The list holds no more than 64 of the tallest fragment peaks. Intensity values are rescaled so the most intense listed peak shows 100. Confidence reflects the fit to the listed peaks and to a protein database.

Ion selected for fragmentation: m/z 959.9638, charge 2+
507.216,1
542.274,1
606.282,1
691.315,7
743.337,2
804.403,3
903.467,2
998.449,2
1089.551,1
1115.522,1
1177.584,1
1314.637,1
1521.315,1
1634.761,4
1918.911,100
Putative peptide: NAVSYAHSWVLPATSC(cam)R (very likely)
Molecular formula: C84H127N25O25S
Monoisotopic mass: 1917.9156 Da
Matched intensity: 95%
Bond coverage: 7 of 16
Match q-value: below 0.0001
Source protein: Vitellogenin-1-like (LOC116055247, A0A8D0DBR7)
Protein positions: 1573-1589
Precursor neutral mass: 1917.913 Da
Residues whose order the peaks leave open: N1-V3, S4-A6, P12-R17
Peak labels:
507.216,1 <n/a>
542.274,1 <n/a>
606.282,1 <b(6)>
691.315,7 <y(6)>
743.337,2 <b(7)>
804.403,3 <y(7)>
903.467,2 <y(8)>
998.449,2 <b(9)-18>
1089.551,1 <y(9)>
1115.522,1 <b(10)>
1177.584,1 <n/a>
1314.637,1 <n/a>
1521.315,1 <n/a>
1634.761,4 <y(14)>
1918.911,100 <p>

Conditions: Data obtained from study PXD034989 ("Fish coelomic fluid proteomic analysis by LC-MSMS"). Proteins were cut into peptides with trypsin. Which instrument? timsTOF Pro.